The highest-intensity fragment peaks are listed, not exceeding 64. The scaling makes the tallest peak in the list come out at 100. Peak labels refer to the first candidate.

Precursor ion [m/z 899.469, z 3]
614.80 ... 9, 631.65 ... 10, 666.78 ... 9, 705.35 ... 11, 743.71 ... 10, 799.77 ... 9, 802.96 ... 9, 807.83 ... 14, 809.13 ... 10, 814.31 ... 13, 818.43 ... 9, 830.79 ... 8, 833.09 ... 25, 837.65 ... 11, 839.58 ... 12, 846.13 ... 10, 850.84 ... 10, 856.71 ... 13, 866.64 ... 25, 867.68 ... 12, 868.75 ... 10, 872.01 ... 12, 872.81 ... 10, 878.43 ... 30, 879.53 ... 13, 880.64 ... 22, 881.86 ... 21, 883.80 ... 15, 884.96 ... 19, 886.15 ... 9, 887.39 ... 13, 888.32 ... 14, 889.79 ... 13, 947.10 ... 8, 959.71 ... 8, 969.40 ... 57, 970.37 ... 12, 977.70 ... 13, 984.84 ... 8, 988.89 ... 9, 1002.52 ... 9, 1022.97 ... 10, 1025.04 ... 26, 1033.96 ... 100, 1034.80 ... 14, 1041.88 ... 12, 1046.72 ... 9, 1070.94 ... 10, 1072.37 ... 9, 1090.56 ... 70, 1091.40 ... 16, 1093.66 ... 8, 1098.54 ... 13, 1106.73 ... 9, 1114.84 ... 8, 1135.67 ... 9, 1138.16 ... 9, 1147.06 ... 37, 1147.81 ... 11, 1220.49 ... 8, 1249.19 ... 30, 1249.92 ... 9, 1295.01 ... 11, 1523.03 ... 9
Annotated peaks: 1106.73 = y10 | 666.78 = y12^2 +IL | 846.13 = y15^2 +QTE | 1033.96 = y18^2 +EMD | 1090.56 = y19^2 +L | 1147.06 = y20^2 +L | 1220.49 = y21^2 +M[+15.9949] | 977.70 = b17^2 | 969.40 = y9 or y17^2
Plausible peptides:
#1 VTGM[+15.9949]LLEMDQTEILHLLEAPDALK: 0.85
#2 another sequence or form: 0.15
Modifications: oxidation on M4 | Share of listed intensity explained: 31% | Bonds covered: 8 of 23 | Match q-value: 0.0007 | Stretches of unproven order: V1-G3, E7-D9, Q10-E12, H15-L17, E18-K24

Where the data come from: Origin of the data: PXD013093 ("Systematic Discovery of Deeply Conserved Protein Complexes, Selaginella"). The sample under study is from Selaginella moellendorffii. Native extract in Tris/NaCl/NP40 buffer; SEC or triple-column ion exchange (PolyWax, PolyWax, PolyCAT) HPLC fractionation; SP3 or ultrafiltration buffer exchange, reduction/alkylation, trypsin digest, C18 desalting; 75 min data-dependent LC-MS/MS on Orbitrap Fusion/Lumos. Sample details: run type: fraction series; material: green tissue; extract: native protein extract, size exclusion chromatography; fraction: SEC fraction 20. Proteins were proteolysed with trypsin. Instrument used: Orbitrap Fusion Lumos. Fragment masses are of low resolution, good to about 0.5 m/z.